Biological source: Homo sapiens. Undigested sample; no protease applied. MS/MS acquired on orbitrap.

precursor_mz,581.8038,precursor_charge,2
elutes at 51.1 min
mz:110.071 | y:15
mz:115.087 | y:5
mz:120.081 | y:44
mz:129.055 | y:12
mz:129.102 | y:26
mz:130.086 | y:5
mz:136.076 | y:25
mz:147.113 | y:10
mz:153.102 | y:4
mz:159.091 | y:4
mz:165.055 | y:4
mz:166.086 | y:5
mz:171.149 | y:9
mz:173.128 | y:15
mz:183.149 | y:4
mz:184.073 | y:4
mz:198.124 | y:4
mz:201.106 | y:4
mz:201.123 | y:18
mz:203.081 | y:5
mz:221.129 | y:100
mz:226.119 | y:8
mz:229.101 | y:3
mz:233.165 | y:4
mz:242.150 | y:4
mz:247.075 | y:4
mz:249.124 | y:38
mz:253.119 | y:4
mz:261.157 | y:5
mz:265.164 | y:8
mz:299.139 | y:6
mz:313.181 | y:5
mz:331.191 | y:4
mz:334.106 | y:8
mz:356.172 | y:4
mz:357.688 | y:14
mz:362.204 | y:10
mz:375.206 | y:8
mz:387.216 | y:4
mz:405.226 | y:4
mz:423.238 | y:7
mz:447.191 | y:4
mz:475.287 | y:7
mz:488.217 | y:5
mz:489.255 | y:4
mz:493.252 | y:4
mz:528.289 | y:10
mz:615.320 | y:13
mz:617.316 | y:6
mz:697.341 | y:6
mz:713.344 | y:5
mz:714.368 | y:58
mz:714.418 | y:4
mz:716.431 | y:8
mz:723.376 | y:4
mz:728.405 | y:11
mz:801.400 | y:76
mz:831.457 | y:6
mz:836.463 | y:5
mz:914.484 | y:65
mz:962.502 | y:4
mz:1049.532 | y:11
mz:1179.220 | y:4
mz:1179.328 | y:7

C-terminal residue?
W (tryptophan).

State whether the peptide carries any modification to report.
No, nothing to report.

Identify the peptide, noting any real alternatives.
TFISPQQRW (prob. 99%)

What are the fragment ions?
221.129 -> a2, 801.400 -> y6, 914.484 -> y7, 714.368 -> y5, 120.081 -> Imm-F, 249.124 -> b2, 357.688 -> y5^2+, 362.204 -> b3, 226.119 -> internal-PQ, 617.316 -> y4, 697.341 -> y5-17, 489.255 -> y3, 159.091 -> Imm-W, 198.124 -> internal-PQ-28
Probably mixed in: ISMDLQLTNK, 2+, precursor 581.81. Ions: 147.113 -> y1, 201.123 -> b2, 261.157 -> y2, 447.191 -> b4, 475.287 -> y4, 716.431 -> y6, 831.457 -> y7, 962.502 -> y8, 1049.532 -> y9